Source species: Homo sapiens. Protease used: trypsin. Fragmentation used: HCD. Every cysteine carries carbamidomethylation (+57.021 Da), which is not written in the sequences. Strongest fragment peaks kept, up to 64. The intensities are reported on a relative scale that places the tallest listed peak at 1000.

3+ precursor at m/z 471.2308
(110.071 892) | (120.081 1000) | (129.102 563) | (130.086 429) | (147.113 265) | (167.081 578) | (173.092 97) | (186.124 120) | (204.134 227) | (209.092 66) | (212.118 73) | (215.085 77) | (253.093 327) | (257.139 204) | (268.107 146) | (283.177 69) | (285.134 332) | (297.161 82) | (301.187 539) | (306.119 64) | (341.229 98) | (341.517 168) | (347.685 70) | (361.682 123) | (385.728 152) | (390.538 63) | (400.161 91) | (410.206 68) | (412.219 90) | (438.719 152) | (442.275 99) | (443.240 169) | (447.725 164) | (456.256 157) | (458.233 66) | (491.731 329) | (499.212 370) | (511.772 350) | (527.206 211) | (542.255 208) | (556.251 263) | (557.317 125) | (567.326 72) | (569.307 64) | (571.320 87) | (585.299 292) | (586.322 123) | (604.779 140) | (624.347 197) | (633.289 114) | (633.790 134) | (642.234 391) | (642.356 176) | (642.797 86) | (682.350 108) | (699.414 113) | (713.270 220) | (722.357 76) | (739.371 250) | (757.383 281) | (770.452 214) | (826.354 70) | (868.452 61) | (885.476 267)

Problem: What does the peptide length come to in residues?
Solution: 12 residues in total.

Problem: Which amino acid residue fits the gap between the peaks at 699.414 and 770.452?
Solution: A difference of 71.038 is observed; it matches alanine (A), residue mass 71.037.

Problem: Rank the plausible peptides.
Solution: (-17.03)-QMFHDALREPGK
How sure: 99%

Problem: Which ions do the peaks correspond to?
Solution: imm. H (110.071), imm. F (120.081), y1-H2O (129.102), y1-NH3 (130.086), y1 (147.113), y2-H2O (186.124), y2 (204.134), a2 (215.085), HD internal (253.093), FH-CO internal (257.139), y3-H2O (283.177), FH internal (285.134), y3 (301.187), ALR internal (341.229), y9(3+) (341.517), y7(2+) (385.728), y10(3+) (390.538), FHD internal (400.161), y4-H2O (412.219), y8(2+) (443.240), DALR internal (456.256), b8(2+) (491.731), a4 (499.212), y9(2+) (511.772), b4 (527.206), b9(2+) (556.251), y5-NH3 (569.307), b10(2+) (604.779), b11(2+) (633.289), b11(2+) isotope (633.790), b5 (642.234), y6 (699.414), b6 (713.270), y7 (770.452), b7 (826.354), y8-NH3 (868.452), y8 (885.476)